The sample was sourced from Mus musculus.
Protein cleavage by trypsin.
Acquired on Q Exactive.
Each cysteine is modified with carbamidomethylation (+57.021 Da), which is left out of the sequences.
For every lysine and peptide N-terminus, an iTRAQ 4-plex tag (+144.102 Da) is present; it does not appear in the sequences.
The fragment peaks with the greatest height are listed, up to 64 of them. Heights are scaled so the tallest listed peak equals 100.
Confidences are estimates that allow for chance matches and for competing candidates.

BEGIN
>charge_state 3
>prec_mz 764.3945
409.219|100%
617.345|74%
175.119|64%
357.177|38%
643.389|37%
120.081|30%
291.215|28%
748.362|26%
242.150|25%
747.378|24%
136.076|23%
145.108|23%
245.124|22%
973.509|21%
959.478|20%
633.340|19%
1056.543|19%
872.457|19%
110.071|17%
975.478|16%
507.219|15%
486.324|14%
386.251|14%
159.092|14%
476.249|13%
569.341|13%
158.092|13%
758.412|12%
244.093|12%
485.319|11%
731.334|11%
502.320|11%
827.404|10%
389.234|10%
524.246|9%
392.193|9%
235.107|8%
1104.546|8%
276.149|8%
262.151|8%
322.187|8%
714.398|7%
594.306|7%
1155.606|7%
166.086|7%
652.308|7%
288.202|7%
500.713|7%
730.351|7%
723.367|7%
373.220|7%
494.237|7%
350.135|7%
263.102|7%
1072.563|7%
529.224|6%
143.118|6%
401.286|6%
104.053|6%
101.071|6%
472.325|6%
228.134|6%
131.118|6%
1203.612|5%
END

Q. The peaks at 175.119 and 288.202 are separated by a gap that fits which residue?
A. Peak-to-peak difference 113.083; matches leucine or isoleucine (L/I), residue mass 113.084.

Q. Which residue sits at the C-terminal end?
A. It is arginine (R).

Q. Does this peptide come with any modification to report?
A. Yes: oxidation on M6.

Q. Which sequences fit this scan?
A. MLLDPM[+15.9949]GGIVMTNDGNAILR (90%); MLLDPMGGIVM[+15.9949]TNDGNAILR (5%)
These differ only in where the modification sits.

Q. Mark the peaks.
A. y1 at 175.119 | y2 at 288.202 | y3 at 401.286 | y4 at 472.325 | y6 at 643.389 | y7 at 758.412 | y8 at 872.457 | y9 at 973.509 | y10 at 1104.546 | y11 at 1203.612 | b1 at 276.149 | b2 at 389.234 | b3 at 502.320 | b4 at 617.345 | b5 at 714.398 | b8 at 975.478 | y1-NH3 at 158.092 | y5-NH3 at 569.341 | int. GGI at 228.134 | imm. M at 104.053 | tag ion at 145.108